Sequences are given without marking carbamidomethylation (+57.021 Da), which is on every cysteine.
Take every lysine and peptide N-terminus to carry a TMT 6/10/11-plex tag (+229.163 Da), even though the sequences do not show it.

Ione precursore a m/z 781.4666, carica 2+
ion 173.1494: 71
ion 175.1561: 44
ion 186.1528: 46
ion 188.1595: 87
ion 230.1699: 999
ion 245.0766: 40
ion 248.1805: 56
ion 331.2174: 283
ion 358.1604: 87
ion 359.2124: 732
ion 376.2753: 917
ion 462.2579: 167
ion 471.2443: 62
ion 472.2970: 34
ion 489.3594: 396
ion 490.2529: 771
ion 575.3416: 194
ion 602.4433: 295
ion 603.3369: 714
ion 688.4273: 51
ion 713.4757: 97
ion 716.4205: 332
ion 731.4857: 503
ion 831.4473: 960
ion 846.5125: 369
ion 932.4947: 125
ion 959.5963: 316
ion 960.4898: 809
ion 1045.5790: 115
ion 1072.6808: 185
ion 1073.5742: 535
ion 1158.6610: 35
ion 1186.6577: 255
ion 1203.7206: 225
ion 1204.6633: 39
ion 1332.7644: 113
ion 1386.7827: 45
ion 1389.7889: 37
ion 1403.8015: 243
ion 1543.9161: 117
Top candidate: EMLLDELIK [99%]
Elemental formula: C65[13C]8H126N12[15N]2O20S
Error: -1.0 ppm
Share of listed intensity explained: 92%
Bond coverage: 8 of 8
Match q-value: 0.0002
Neutral mass: 1560.919 Da
Residues whose order the peaks leave open: none
Ions assigned:
376.2753,y1
489.3594,y2
602.4433,y3
731.4857,y4
846.5125,y5
959.5963,y6
1072.6808,y7
1203.7206,y8
359.2124,b1
490.2529,b2
603.3369,b3
716.4205,b4
831.4473,b5
960.4898,b6
1073.5742,b7
1186.6577,b8
713.4757,y4-H2O
331.2174,a1
462.2579,a2
575.3416,a3
688.4273,a4
932.4947,a6
1045.5790,a7
1158.6610,a8
245.0766,internal-DE
358.1604,internal-LDE
471.2443,internal-LLDE
230.1699,tag ion

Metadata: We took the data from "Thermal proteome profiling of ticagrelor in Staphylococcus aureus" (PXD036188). Sample from Staphylococcus aureus. Sample conditions: tmt mix: ticagrelor doses and temperatures (2D thermal proteome profiling). The digestion used trypsin. Instrument | Q Exactive.